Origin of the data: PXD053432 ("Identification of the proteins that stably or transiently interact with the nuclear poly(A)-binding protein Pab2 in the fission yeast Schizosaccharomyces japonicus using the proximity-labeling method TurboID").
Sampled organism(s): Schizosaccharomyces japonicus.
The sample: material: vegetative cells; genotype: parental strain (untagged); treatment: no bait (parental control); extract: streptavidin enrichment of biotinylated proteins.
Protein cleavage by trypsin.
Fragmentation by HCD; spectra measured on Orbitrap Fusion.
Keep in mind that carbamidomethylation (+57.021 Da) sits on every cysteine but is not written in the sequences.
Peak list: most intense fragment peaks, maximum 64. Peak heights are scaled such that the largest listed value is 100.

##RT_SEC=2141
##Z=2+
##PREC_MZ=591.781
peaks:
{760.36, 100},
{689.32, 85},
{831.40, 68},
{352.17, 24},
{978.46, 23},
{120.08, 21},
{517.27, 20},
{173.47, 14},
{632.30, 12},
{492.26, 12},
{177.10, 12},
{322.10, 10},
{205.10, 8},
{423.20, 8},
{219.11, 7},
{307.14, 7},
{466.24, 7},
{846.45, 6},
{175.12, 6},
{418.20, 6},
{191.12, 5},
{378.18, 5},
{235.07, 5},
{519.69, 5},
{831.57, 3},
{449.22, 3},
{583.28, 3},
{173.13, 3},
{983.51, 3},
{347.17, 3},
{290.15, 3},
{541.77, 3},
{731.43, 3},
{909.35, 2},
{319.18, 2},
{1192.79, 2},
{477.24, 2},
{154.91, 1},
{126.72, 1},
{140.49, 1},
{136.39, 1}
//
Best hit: GFFAAGDVQDR - 0.99
Mods: none; Formula: C52H75N15O17; Calculated monoisotopic mass: 1181.5465 Da; Bonds covered: 9 of 10; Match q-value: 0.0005; Protein's organism: Schizosaccharomyces japonicus
Ions assigned: imm(F) at 120.08, y1+ at 175.12, a2+ at 177.10, int. FA-CO at 191.12, b2+ at 205.10, int. FA at 219.11, y2+ at 290.15, int. FAAG at 347.17, b3+ at 352.17, y3+ at 418.20, b4+ at 423.20, y4+ at 517.27, y5+ at 632.30, y6+ at 689.32, y7+ at 760.36, y8+ at 831.40, y9+ at 978.46